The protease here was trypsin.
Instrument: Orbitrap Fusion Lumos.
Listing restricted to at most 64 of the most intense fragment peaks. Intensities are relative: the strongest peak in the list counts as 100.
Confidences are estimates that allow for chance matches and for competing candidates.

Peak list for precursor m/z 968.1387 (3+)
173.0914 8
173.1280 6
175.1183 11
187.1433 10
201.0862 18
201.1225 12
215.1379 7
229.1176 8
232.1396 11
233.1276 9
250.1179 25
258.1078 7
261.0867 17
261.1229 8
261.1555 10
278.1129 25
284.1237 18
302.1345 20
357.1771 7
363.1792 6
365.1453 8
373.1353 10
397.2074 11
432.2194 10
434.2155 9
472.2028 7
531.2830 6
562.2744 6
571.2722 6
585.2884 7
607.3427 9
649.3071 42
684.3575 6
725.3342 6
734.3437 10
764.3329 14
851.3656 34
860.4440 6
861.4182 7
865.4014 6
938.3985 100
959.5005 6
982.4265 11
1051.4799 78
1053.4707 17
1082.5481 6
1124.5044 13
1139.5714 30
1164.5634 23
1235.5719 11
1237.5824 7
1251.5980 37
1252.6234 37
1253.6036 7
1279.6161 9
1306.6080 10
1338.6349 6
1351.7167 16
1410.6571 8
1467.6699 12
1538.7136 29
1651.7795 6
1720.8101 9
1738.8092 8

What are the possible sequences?
AETIAAEDILHDMGAISIISSDSQAMGR, 99%

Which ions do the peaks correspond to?
938.3985	y9
1051.4799	y10
649.3071	y6
1251.5980	y12
851.3656	y8
1538.7136	b15
1164.5634	y11
302.1345	b3
284.1237	b3-H2O
201.0862	b2
764.3329	y7
1467.6699	b14
201.1225	internal IS
232.1396	y2
175.1183	y1
1235.5719	y24-H2O++
397.2074	b4-H2O
734.3437	b14++
187.1433	internal TI-CO
434.2155	y4
1720.8101	b17-H2O
1279.6161	b12
1738.8092	b17
229.1176	internal DI
1410.6571	b13
173.0914	a2
215.1379	internal TI
173.1280	internal IS-CO
562.2744	y5
725.3342	b14-H2O++
1651.7795	b16
363.1792	y3

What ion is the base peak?
The annotation at m/z 938.3985 is y9, which stands for the last 9 residues (SSDSQAMGR), charge 1+.

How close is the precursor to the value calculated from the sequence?
The calculated m/z is 968.1356, so the error is +3.3 ppm.

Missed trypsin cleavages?
Missed sites: 0.

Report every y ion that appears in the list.
y1, y2, y3, y4, y5, y6, y7, y8, y9, y10, y11 and y12.